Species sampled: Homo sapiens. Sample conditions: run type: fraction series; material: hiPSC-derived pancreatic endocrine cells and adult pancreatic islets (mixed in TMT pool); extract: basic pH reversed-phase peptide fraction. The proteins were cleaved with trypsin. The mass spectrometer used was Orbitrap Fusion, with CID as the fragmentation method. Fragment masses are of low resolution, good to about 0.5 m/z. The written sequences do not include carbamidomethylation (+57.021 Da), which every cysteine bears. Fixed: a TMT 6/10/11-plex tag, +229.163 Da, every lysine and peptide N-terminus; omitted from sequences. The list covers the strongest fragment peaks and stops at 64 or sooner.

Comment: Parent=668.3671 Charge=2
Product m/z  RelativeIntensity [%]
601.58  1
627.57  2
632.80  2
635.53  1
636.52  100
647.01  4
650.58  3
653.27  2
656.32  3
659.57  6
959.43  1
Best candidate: M[Oxidation]SLGQLQSAR, 0.60
Labelled peaks:
p-H2O++ 659.57